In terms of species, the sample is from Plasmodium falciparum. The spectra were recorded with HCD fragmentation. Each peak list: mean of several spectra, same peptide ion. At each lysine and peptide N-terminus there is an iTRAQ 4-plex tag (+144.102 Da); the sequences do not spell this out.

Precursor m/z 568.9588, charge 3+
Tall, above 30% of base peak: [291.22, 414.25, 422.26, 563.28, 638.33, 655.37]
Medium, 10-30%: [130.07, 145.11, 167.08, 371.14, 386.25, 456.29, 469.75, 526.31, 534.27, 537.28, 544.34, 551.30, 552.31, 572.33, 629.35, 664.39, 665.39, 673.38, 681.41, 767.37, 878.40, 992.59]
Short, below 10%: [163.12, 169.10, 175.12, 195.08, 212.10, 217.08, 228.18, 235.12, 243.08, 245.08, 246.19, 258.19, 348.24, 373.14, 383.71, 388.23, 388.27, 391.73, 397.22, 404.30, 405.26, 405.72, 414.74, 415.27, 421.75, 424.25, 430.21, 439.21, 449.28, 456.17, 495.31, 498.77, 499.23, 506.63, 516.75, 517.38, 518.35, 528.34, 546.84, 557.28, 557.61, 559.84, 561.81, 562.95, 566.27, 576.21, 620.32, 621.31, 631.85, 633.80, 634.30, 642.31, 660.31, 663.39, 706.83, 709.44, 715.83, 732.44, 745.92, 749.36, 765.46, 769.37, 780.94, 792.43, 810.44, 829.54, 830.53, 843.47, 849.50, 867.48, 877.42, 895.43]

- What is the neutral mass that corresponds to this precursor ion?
  It comes to 1703.855 Da, via (m/z − 1.00728) × 3.

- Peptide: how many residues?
  11 residues.

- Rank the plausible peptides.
  LQWTHQETDMK
Confidence in the match: very strong

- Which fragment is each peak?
  145.11 intact tag, 217.08 TD internal, 258.19 b1, 291.22 y1, 386.25 b2, 405.72 b5++, 422.26 y2, 439.21 y6-H2O++, 469.75 b6++, 516.75 y7++, 534.27 b7++, 537.28 y3, 544.34 a3, 562.95 prec-H2O+++, 563.28 prec-NH3+++, 572.33 b3, 620.32 y4-H2O, 633.80 b9-NH3++, 634.30 b9-NH3++ 13C, 638.33 y4, 642.31 b9++, 655.37 b4-H2O, 660.31 y9++, 673.38 b4, 715.83 y10-NH3++, 749.36 y5-H2O, 767.37 y5, 792.43 b5-H2O, 810.44 b5, 877.42 y6-H2O, 878.40 y6-NH3, 895.43 y6

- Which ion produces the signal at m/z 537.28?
  The ion y3 accounts for m/z 537.28: the last 3 residues (DMK), charge 1+.

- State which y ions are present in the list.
  y1, y2, y3, y4, y5, y6, y7 and y9.

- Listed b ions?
  b1, b2, b3, b4, b5, b6, b7 and b9.